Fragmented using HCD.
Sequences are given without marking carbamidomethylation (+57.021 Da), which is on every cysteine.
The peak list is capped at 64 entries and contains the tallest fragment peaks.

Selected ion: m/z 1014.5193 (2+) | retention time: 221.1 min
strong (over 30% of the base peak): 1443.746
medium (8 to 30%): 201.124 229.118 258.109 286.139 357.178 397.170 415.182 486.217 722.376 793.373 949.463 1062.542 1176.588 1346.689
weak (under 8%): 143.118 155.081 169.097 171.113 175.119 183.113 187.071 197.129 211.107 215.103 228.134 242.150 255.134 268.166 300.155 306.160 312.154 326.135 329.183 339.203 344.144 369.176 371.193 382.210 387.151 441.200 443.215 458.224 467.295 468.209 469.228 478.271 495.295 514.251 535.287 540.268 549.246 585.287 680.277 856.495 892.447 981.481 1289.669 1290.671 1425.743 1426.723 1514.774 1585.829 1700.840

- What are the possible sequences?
  VEVDAAPGLNLGVIMNEMR (secure)

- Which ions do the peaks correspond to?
  143.118 is int GL-CO | 155.081 is int PG | 169.097 is int AP | 171.113 is int GL | 175.119 is y1 | 187.071 is int DA | 201.124 is a2 | 211.107 is b2-H2O | 215.103 is int VD | 228.134 is int LN | 229.118 is b2 | 258.109 is int DAA | 268.166 is int PGL | 286.139 is int VDA | 306.160 is y2 | 326.135 is int EVD-H2O | 339.203 is int APGL | 344.144 is int EVD | 357.178 is int VDAA | 382.210 is int PGLN | 415.182 is int EVDA | 443.215 is b4 | 495.295 is int PGLNL | 514.251 is b5 | 549.246 is y4 | 585.287 is b6 | 680.277 is y5 | 722.376 is y13++ | 793.373 is y6 | 892.447 is y7 | 949.463 is y8 | 1062.542 is y9 | 1176.588 is y10 | 1289.669 is y11 | 1290.671 is y11 M+1 | 1346.689 is y12 | 1425.743 is y13-H2O | 1426.723 is y13-NH3 | 1443.746 is y13 | 1514.774 is y14 | 1585.829 is y15 | 1700.840 is y16

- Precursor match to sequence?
  Theoretical m/z = 1014.5163, thus error = +3.0 ppm.